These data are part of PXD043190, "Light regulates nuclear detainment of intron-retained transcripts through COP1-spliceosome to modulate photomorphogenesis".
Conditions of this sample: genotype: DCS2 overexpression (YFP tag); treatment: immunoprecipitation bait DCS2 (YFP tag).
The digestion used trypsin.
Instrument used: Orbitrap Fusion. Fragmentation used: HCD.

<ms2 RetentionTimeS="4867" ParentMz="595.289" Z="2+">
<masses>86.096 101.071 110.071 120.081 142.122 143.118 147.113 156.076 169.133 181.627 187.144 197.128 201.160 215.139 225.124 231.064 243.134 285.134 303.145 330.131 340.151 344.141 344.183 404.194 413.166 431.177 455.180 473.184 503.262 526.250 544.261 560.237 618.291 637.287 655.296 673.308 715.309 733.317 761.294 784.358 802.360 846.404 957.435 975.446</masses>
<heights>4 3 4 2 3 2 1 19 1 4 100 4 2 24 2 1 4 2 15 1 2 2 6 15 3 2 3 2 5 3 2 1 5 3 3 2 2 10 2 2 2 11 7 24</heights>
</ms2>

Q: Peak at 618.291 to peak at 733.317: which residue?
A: Peak-to-peak difference 115.026; matches aspartate (D), residue mass 115.027.

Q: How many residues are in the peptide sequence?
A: 10 residues.

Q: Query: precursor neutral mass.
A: Neutral mass: 1188.563 Da; formula: (m/z − 1.00728) × 2.

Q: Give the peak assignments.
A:
y1	156.076
y2	303.145
y3	404.194
y4	503.262
y5	618.291
y6	733.317
y7	846.404
y8	975.446
b2	215.139
b3	344.183
y2-H2O	285.134
y6-H2O	715.309
y8-H2O	957.435
b2-H2O	197.128
a2	187.144
int. IE-H2O	225.124
int. DD	231.064
int. IE	243.134
int. DDV	330.131
int. DDVT	431.177
L/I immonium	86.096
H immonium	110.071
F immonium	120.081

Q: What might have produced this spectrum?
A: TIELDDVTFH
Conf.: 99%
Competing matches: none close